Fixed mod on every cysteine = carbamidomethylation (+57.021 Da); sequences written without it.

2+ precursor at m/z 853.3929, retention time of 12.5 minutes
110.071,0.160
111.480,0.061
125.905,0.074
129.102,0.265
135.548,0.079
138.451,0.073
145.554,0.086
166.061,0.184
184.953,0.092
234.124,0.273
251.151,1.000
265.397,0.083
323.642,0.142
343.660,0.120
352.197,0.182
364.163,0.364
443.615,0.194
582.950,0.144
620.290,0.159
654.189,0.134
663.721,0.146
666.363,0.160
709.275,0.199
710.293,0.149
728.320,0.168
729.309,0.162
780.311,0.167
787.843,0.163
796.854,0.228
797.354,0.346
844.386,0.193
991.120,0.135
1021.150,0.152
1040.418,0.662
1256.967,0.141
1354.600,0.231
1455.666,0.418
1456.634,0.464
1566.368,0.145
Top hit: IHTGEKPYACGQCGK
Certainty: confident, 99%
Could also be: none
Modifications: only the fixed ones
Theoretical neutral mass: 1704.7712 Da
Mass error: +0.0 ppm
Intensity explained: 54%
Annotation:
Imm-H: 110.07
y1-H2O: 129.10
b2: 251.15
b3: 352.20
y3: 364.16
b6: 666.36
y6: 709.28
y13++: 728.32
y7: 780.31
y14-H2O++: 787.84
y14++: 796.85
y14++ isotope: 797.35
prec-H2O++: 844.39
y9: 1040.42
y12: 1354.60

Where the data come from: Sample conditions: run type: standard. The method of fragmentation was HCD. Source: synthetic peptides.